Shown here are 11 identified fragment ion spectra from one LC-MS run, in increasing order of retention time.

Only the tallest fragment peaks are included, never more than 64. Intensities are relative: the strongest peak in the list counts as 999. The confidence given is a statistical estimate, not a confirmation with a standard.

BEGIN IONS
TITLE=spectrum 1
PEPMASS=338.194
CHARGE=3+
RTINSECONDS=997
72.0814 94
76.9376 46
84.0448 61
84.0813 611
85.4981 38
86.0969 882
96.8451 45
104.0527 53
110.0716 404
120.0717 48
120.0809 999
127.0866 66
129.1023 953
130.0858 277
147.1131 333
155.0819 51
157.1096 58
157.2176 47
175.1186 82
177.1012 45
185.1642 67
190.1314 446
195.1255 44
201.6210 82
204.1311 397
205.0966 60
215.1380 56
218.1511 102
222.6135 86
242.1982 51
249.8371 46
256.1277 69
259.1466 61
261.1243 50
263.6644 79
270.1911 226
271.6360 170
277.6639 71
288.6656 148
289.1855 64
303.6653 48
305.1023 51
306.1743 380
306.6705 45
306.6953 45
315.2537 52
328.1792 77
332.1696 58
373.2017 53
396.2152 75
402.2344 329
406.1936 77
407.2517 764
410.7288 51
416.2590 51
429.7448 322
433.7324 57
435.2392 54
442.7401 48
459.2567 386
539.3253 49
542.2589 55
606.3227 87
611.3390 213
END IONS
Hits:
1) RIHFGPTGK (confidence 0.99)
Modifications: none; Formula: C46H73N15O11; Residues the ladder does not order: R1-I2, P6-T7
Labelled peaks: {"84.0813": "imm K-17", "86.0969": "imm L/I", "110.0716": "imm H", "120.0809": "imm F", "127.0866": "b2-17(2+)", "129.1023": "y1-18", "130.0858": "y1-17", "147.1131": "y1", "155.0819": "int. GP", "177.1012": "int. FG-28", "195.1255": "b3-18(2+)", "201.6210": "y4(2+)", "204.1311": "y2", "205.0966": "int. FG", "242.1982": "a2", "256.1277": "int. GPT", "270.1911": "b2", "277.6639": "b4(2+)", "303.6653": "y6(2+)", "306.1743": "b5(2+)", "396.2152": "b7-18(2+)", "402.2344": "y4", "407.2517": "b3", "433.7324": "b8(2+)", "459.2567": "y5", "606.3227": "y6", "611.3390": "b5"}

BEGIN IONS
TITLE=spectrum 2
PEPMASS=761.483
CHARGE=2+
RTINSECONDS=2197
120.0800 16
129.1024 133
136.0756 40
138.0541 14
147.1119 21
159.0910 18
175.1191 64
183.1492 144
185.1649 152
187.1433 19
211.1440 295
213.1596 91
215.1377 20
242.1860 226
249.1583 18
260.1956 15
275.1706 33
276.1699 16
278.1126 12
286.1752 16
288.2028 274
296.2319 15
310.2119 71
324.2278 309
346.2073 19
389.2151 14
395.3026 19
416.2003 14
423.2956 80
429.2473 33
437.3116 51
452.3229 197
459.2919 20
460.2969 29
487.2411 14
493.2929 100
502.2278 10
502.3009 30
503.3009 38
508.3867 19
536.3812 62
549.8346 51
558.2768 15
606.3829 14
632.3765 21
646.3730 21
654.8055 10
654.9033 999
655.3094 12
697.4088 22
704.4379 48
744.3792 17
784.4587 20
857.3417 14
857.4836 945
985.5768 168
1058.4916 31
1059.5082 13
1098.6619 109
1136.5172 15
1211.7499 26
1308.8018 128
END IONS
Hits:
1) IVPILKPGAGVVTTR picked at isotope +1 (confidence 0.99)
Modifications: none; Formula: C70H125N19O18; Residues the ladder does not order: P7-A9, G10-T13
Labelled peaks: {"175.1191": "y1", "183.1492": "int. PI-28", "185.1649": "a2", "211.1440": "int. PI", "213.1596": "b2", "242.1860": "int. LK", "276.1699": "y2", "310.2119": "b3", "324.2278": "int. PIL", "395.3026": "a4", "423.2956": "b4", "429.2473": "y9(2+)", "452.3229": "int. PILK", "493.2929": "y10(2+)", "508.3867": "a5", "536.3812": "b5", "549.8346": "y11(2+)", "606.3829": "y12(2+)", "632.3765": "y6", "654.9033": "y13(2+)", "704.4379": "y14(2+)", "857.4836": "y9", "985.5768": "y10", "1098.6619": "y11", "1211.7499": "y12", "1308.8018": "y13"}

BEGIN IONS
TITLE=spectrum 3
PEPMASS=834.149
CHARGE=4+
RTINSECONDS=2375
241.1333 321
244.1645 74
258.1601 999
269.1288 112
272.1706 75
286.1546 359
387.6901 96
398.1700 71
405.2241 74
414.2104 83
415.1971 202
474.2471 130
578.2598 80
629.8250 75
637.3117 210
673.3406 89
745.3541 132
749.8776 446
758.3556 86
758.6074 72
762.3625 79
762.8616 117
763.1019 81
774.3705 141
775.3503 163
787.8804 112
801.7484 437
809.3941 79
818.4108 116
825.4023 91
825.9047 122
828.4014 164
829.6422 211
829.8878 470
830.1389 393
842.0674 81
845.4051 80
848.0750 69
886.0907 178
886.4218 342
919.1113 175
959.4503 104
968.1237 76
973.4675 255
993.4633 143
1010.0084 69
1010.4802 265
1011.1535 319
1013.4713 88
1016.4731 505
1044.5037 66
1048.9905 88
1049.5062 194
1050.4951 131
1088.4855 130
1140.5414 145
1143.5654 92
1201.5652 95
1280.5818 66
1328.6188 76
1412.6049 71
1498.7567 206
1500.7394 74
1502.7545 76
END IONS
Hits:
1) WVEYVDQQHEHFVHPTVIENAHYMAPR picked at isotope +1 (confidence 0.98)
Modifications: none; Formula: C152H214N42O42S; Residues the ladder does not order: D6-Q8, H9-E10, H11-V13, P15-V17, M24-A25, P26-R27
Labelled peaks: {"258.1601": "a2", "272.1706": "y2", "286.1546": "b2", "387.6901": "y6(2+)", "415.1971": "b3", "474.2471": "y4", "578.2598": "b4", "637.3117": "y5", "749.8776": "y13(2+)", "762.3625": "y19(3+)", "774.3705": "y6", "809.3941": "y14-18(2+)", "818.4108": "y14(2+)", "829.6422": "parent-17(4+)", "829.8878": "parent-17(4+) isotope", "830.1389": "parent-17(4+) 2nd isotope", "845.4051": "y7", "886.0907": "y22(3+)", "886.4218": "y22(3+) isotope", "919.1113": "y23(3+)", "959.4503": "y8", "973.4675": "y24(3+)", "1010.0084": "y17(2+)", "1016.4731": "y25(3+)", "1049.5062": "y26(3+)", "1088.4855": "y9", "1201.5652": "y10", "1328.6188": "y22(2+)", "1498.7567": "y13"}

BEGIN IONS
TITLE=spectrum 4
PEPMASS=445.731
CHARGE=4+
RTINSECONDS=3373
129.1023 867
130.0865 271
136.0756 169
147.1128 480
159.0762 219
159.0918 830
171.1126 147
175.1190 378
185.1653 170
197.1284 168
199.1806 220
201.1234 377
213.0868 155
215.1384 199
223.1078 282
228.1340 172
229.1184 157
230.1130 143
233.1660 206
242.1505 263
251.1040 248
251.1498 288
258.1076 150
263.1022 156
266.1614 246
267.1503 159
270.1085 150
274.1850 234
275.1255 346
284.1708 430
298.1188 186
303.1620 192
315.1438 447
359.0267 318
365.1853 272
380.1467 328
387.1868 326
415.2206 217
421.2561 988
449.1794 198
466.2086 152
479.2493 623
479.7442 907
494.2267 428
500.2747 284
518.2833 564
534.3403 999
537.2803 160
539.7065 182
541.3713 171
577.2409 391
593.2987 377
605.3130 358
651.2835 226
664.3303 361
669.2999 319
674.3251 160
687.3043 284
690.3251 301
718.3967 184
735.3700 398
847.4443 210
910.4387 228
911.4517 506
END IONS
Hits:
1) FDWQLLQELSPHHK picked at isotope +2 (confidence 0.98)
Modifications: none; Formula: C83H120N22O22; Residues the ladder does not order: F1-D2, L6-Q7, P11-H12
Labelled peaks: {"129.1023": "y1-18", "130.0865": "y1-17", "147.1128": "y1", "159.0918": "imm W", "263.1022": "b2", "266.1614": "y2-18", "267.1503": "y2-17", "284.1708": "y2", "303.1620": "y5(2+)", "415.2206": "y7-18(2+)", "449.1794": "b3", "479.2493": "y8-18(2+)", "479.7442": "y8-17(2+)", "500.2747": "y4-18", "518.2833": "y4", "577.2409": "b4", "605.3130": "y5", "690.3251": "b5", "718.3967": "y6", "847.4443": "y7"}

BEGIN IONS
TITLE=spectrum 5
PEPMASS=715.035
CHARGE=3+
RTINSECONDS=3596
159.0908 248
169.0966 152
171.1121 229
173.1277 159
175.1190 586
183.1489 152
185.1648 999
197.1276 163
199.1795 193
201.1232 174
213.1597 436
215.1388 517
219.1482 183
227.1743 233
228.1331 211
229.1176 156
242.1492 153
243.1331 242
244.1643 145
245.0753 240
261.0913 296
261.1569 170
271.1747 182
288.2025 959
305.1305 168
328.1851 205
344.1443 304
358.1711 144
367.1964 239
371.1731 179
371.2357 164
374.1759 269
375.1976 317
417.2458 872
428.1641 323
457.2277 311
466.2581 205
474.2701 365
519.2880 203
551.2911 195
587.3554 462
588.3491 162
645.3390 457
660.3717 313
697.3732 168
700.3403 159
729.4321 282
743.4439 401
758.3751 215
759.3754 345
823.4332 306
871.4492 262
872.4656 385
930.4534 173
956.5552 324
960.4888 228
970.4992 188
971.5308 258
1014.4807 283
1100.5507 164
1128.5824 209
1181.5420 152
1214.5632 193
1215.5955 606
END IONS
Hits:
1) KDGVFIYFEDNAGVIVNNK picked at isotope +1 (confidence 0.99)
Modifications: none; Formula: C98H148N24O30; Residues the ladder does not order: K1-I6, E9-D10, N11-A12, G13-V14, N18-K19
Labelled peaks: {"261.1569": "y2", "358.1711": "y3-17", "375.1976": "y3", "474.2701": "y4", "587.3554": "y5", "660.3717": "b6", "700.3403": "b12(2+)", "743.4439": "y7", "823.4332": "b7", "970.4992": "b8", "1214.5632": "b10"}

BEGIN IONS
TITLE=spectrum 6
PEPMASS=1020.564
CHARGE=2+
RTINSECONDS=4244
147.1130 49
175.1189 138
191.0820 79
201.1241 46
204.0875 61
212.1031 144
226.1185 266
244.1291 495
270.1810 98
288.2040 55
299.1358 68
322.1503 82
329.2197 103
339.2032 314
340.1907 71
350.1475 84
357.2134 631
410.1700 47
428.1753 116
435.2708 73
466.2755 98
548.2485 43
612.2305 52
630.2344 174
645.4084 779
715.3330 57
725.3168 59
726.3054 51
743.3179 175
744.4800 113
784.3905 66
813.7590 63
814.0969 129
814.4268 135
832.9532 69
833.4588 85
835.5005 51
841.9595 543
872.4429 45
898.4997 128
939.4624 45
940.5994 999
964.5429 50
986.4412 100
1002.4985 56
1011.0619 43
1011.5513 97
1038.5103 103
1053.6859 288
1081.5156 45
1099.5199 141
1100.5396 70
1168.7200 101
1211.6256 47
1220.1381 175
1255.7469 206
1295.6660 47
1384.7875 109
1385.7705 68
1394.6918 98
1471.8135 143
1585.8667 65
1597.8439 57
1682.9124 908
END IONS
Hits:
1) DKIPNSESDLPVVPIFIR picked at isotope +1 (confidence 0.99)
Modifications: none; Formula: C93H151N23O28; Residues the ladder does not order: D1-K2, P11-V12, P14-I15
Labelled peaks: {"175.1189": "y1", "212.1031": "int. PN", "226.1185": "b2-18", "244.1291": "b2", "288.2040": "y2", "299.1358": "int. PNS", "329.2197": "a3", "339.2032": "b3-18", "340.1907": "b3-17", "357.2134": "b3", "428.1753": "int. PNSE", "435.2708": "y3", "630.2344": "int. PNSESD", "645.4084": "y5", "744.4800": "y6", "784.3905": "b7", "832.9532": "y15-18(2+)", "833.4588": "y15-17(2+)", "841.9595": "y15(2+)", "898.4997": "y16(2+)", "940.5994": "y8", "986.4412": "b9", "1011.0619": "parent-18(2+)", "1011.5513": "parent-17(2+)", "1053.6859": "y9", "1081.5156": "b10-18", "1099.5199": "b10", "1168.7200": "y10", "1255.7469": "y11", "1295.6660": "b12", "1384.7875": "y12", "1471.8135": "y13", "1585.8667": "y14", "1682.9124": "y15"}

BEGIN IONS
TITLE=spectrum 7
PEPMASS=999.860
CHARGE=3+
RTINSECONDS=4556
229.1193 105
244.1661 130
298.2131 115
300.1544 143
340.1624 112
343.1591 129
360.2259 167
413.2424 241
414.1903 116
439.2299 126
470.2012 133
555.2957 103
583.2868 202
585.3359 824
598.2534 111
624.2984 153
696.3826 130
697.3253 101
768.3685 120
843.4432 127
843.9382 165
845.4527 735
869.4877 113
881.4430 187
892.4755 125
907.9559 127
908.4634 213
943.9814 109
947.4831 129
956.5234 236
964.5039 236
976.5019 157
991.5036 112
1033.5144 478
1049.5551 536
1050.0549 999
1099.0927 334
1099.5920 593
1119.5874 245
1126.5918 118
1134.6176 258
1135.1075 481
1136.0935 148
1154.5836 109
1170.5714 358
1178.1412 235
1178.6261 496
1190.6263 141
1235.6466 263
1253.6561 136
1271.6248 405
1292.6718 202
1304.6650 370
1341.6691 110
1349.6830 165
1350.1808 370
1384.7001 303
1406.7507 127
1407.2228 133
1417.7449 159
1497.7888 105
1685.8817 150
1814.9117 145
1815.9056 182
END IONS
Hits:
1) IALDNNSAVVALESTIITHGMPYPQNVK picked at isotope +2 (confidence 0.95)
Modifications: none; Formula: C132H215N35O42S; Residues the ladder does not order: I1-L3, V10-A11, S14-T15, P22-Y23, P24-Q25, N26-K28
Labelled peaks: {"229.1193": "int. LD", "298.2131": "b3", "300.1544": "int. ALD", "340.1624": "int. PQN", "360.2259": "y3", "413.2424": "b4", "439.2299": "int. PQNV", "585.3359": "y5", "624.2984": "b6-17", "843.4432": "y15(2+)", "843.9382": "y15(2+) isotope", "845.4527": "y7", "881.4430": "b9-17", "907.9559": "y16(2+)", "908.4634": "y16(2+) isotope", "964.5039": "y17(2+)", "976.5019": "y8", "991.5036": "y18-17(2+)", "1033.5144": "y9", "1049.5551": "y19(2+)", "1050.0549": "y19(2+) isotope", "1099.0927": "y20(2+)", "1099.5920": "y20(2+) isotope", "1134.6176": "y21(2+)", "1170.5714": "y10", "1178.1412": "y22(2+)", "1271.6248": "y11", "1292.6718": "b13-18", "1349.6830": "y25(2+)", "1350.1808": "y25(2+) isotope", "1384.7001": "y12", "1497.7888": "y13", "1685.8817": "y15", "1814.9117": "y16", "1815.9056": "y16 isotope"}

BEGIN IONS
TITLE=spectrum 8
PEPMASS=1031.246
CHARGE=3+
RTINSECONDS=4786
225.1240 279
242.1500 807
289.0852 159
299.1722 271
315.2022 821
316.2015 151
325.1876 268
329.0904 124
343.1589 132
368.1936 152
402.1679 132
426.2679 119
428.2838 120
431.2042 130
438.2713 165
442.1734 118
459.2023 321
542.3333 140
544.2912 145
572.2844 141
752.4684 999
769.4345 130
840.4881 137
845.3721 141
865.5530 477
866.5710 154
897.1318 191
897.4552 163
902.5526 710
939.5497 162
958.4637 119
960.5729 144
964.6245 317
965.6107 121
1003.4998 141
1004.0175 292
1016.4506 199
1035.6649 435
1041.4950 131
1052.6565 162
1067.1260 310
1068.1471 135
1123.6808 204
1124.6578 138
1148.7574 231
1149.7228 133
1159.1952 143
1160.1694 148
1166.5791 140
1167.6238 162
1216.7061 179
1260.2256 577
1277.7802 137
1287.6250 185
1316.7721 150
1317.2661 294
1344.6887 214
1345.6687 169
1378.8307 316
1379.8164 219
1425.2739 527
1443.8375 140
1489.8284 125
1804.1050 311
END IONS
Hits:
1) LQGC[+57.0215]ISDALTLDPSLKTEIAVLPINLPAK picked at isotope +1 (confidence 0.99)
Modifications: carbamidomethylation on C4; Formula: C138H236N34O43S; Residues the ladder does not order: L1-Q2, T10-D12, P13-K16, P23-I24, P27-K29
Labelled peaks: {"225.1240": "b2-17", "242.1500": "b2", "299.1722": "b3", "315.2022": "y3", "325.1876": "int. PIN", "428.2838": "y4", "438.2713": "int. LPIN", "442.1734": "b4-17", "459.2023": "b4", "542.3333": "y5", "544.2912": "a5", "572.2844": "b5", "752.4684": "y7", "845.3721": "b8", "865.5530": "y8", "902.5526": "y17(2+)", "958.4637": "b9", "964.6245": "y9", "1035.6649": "y10", "1041.4950": "b10-18", "1067.1260": "y20(2+)", "1123.6808": "y21(2+)", "1148.7574": "y11", "1159.1952": "y22(2+)", "1216.7061": "y23(2+)", "1260.2256": "y24(2+)", "1277.7802": "y12", "1287.6250": "b12", "1316.7721": "y25(2+)", "1317.2661": "y25(2+) isotope", "1378.8307": "y13", "1425.2739": "y27(2+)", "1804.1050": "y17"}

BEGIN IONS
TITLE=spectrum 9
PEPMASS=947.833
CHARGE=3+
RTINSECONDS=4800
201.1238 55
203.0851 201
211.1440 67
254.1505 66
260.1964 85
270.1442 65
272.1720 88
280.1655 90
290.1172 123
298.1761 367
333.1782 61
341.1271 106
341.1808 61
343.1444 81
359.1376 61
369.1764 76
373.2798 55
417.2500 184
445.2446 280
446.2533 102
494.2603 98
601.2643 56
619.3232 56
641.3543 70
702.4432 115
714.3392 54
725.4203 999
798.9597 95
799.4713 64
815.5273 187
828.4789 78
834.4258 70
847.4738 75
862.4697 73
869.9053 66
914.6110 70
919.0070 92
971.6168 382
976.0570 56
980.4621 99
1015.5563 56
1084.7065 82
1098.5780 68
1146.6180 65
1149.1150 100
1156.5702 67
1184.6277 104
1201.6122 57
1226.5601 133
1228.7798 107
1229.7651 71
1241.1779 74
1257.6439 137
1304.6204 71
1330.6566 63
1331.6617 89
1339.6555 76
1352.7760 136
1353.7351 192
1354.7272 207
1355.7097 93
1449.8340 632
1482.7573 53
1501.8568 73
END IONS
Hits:
1) LSC[+57.0215]GPDFNHVVLGSEGSLGVITEVILK picked at isotope +1 (confidence 0.90)
Modifications: carbamidomethylation on C3; Formula: C126H206N32O40S; Residues the ladder does not order: L1-S2, C3-V11, G13-S17, G19-V20, T22-V24, L26-K27
Labelled peaks: {"201.1238": "b2", "260.1964": "y2", "343.1444": "b3-18", "373.2798": "y3", "702.4432": "y6", "798.9597": "y16-18(2+)", "799.4713": "y16-17(2+)", "815.5273": "y7", "869.9053": "b17-18(2+)", "971.6168": "y9", "1084.7065": "y10", "1226.5601": "b11", "1339.6555": "b12", "1355.7097": "y26-17(2+)", "1501.8568": "y15"}

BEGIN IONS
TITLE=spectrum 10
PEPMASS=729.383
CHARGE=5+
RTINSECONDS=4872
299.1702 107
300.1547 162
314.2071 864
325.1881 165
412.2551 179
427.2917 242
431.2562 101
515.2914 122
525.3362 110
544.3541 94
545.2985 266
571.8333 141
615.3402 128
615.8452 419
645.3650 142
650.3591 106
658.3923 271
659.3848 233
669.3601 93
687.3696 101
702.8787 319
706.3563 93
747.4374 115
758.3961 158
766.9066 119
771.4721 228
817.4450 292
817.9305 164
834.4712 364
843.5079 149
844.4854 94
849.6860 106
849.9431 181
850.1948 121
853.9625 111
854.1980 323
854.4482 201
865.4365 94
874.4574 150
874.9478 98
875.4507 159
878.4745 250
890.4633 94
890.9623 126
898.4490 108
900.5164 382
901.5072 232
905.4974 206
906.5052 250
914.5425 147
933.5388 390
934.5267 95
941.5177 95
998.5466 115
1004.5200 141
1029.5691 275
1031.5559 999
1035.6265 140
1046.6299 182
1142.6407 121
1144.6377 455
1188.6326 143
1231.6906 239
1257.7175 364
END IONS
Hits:
1) DLAASIHGLPNVKEGMFLNTQDFLDAIADQLKR picked at isotope +2 (confidence 0.95)
Modifications: none; Formula: C161H258N44O50S; Residues the ladder does not order: D1-A3, A4-L9, P10-N11, K13-F17, I27-A28, Q30-R33
Labelled peaks: {"300.1547": "b3", "325.1881": "int. LPN", "515.2914": "y9(2+)", "544.3541": "y4", "545.2985": "b11(2+)", "571.8333": "y10(2+)", "645.3650": "y11(2+)", "650.3591": "b13-17(2+)", "659.3848": "y5", "702.8787": "y12(2+)", "758.3961": "y13-17(2+)", "766.9066": "y13(2+)", "817.4450": "y14(2+)", "843.5079": "y7", "865.4365": "y15-18(2+)", "874.4574": "y15(2+)", "878.4745": "b9", "890.9623": "b17(2+)", "914.5425": "y8", "1004.5200": "b19(2+)", "1029.5691": "y9", "1142.6407": "y10", "1188.6326": "b12"}

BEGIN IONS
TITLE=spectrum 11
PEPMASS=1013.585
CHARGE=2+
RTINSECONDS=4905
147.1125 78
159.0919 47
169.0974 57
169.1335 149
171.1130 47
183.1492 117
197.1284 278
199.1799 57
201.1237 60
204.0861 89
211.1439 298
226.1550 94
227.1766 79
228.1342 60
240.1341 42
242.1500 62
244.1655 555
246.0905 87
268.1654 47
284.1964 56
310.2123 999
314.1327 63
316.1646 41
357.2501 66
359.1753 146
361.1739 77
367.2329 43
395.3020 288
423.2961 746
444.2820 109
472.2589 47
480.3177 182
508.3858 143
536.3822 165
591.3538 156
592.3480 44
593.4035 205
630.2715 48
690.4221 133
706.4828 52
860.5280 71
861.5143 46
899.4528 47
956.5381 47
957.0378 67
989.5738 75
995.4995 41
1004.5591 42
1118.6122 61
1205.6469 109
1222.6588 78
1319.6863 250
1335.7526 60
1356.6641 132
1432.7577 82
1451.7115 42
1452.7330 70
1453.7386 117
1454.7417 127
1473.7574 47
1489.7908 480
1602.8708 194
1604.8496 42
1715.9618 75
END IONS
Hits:
1) IPVLIGINSEEGIVFSLPK picked at isotope +1 (confidence 0.99)
Modifications: none; Formula: C95H157N21O27; Residues the ladder does not order: none
Labelled peaks: {"147.1125": "y1", "169.1335": "int. PV-28", "171.1130": "int. IG", "183.1492": "a2", "197.1284": "int. PV", "199.1799": "int. LI-28", "201.1237": "int. SL", "211.1439": "b2", "226.1550": "y2-18", "227.1766": "int. LI", "228.1342": "int. IN", "244.1655": "y2", "284.1964": "int. LIG", "310.2123": "b3", "357.2501": "y3", "395.3020": "a4", "423.2961": "b4", "444.2820": "y4", "480.3177": "int. PVLIG", "508.3858": "a5", "536.3822": "b5", "591.3538": "y5", "593.4035": "b6", "690.4221": "y6", "706.4828": "b7", "860.5280": "y8", "956.5381": "y18(2+)", "957.0378": "y18(2+) isotope", "989.5738": "y9", "1004.5591": "parent-17(2+)", "1118.6122": "y10", "1205.6469": "y11", "1222.6588": "b12", "1319.6863": "y12", "1335.7526": "b13", "1432.7577": "y13", "1489.7908": "y14", "1602.8708": "y15", "1715.9618": "y16"}

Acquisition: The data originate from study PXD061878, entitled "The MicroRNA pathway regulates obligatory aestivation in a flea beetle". The specimen is from Psylliodes chrysocephalus. Peptides were generated by digestion with trypsin. Fragment spectra were generated by HCD and measured on Q Exactive.